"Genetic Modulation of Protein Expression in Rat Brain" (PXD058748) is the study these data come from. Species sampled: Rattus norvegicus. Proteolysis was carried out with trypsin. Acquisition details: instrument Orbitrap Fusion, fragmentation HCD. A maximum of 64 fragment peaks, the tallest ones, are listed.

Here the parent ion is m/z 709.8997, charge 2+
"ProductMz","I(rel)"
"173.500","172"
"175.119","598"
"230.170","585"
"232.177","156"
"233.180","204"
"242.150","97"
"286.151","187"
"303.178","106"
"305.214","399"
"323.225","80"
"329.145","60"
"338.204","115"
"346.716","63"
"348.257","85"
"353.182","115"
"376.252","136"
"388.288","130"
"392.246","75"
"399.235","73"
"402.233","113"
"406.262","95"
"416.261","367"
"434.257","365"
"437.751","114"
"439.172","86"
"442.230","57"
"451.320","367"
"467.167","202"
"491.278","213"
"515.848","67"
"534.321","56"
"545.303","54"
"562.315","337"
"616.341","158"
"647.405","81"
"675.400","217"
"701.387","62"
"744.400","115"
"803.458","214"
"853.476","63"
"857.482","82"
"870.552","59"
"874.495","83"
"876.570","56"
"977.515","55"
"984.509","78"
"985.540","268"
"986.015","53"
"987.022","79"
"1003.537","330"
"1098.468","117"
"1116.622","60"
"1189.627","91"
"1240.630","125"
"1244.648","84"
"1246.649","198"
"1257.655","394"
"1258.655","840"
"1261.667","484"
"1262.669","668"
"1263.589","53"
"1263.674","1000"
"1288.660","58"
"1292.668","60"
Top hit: [+304.2071]-EQLQAEIQR
Conf.: very strong, 99%
PTMs: a TMTpro tag on the N-terminus
Molecular formula: C54[13C]7H104N16[15N]2O20
Calculated mass: 1417.7850 Da
Precursor mass error: -0.1 ppm
Share of listed intensity explained: 36%
From protein: Janus kinase and microtubule interacting protein 3 (Jakmip3, D3ZXX4)
Residues: 537-545
Species: Rattus norvegicus
Measured neutral mass: 1417.785 Da
Order not fixed by the main ion series: none
Matched peaks:
* 175.119 = y1+
* 305.214 = whole tag
* 416.261 = y3+
* 434.257 = b1+
* 562.315 = b2+
* 1003.537 = b6+
* 985.540 = y8+
* 675.400 = b3+
* 803.458 = b4+
* 286.151 = y2-NH3+
* 616.341 = y5+
* 744.400 = y6+
* 303.178 = y2+
* 406.262 = a1+
* 874.495 = b5+
* 857.482 = y7+
* 647.405 = a3+
* 399.235 = y3-NH3+
* 701.387 = precursor-NH3++
* 329.145 = internal-QAE
* 1116.622 = b7+
* 442.230 = internal-LQAE
* 534.321 = a2+
* 545.303 = y4+